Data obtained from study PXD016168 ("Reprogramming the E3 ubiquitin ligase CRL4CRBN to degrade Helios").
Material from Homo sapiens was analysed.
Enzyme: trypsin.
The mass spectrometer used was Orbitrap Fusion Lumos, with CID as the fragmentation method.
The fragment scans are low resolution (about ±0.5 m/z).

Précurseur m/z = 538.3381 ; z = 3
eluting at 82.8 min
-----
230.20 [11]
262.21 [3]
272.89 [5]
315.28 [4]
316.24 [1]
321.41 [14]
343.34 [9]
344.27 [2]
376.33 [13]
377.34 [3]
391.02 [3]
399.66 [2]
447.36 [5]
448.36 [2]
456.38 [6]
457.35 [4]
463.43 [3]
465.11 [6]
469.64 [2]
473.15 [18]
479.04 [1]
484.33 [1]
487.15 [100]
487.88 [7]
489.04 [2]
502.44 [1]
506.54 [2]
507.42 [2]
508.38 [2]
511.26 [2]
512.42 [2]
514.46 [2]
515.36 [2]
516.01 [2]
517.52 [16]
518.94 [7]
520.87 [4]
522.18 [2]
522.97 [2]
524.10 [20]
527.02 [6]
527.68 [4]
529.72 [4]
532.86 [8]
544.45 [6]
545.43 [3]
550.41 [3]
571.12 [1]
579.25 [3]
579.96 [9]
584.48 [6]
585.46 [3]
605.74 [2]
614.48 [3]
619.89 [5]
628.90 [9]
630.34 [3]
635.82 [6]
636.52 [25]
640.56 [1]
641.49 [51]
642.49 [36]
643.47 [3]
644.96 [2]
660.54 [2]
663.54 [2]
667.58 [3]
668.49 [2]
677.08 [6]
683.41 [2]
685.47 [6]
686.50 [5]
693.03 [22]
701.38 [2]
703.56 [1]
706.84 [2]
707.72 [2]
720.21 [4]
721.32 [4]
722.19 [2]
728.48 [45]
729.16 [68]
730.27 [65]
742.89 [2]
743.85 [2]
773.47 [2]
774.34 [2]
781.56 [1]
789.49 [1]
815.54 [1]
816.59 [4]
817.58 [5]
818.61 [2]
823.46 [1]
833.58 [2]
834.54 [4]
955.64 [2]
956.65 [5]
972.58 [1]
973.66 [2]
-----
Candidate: [+229.1629]-LIQTMRPPAK[+229.1629] (confident, 99%)
PTMs: a TMT 6/10/11-plex tag on the N-terminus and a TMT 6/10/11-plex tag on K10
Elemental formula: C67[13C]8H131N17[15N]2O17S
Calculated monoisotopic mass: 1611.9900 Da
Precursor mass error: +1.5 ppm
Share of listed intensity explained: 29%
Bond coverage: 9 of 9
Neutral mass: 1611.992 Da
Order taken from the database: none
Fragment annotation:
315.28,a1
321.41,y4^2+
343.34,b1
376.33,y1
377.34,y1 13C
447.36,y2
456.38,b2
487.15,b6^2+
515.36,y7^2+
544.45,y3
584.48,b3
641.49,y4
685.47,b4
816.59,b5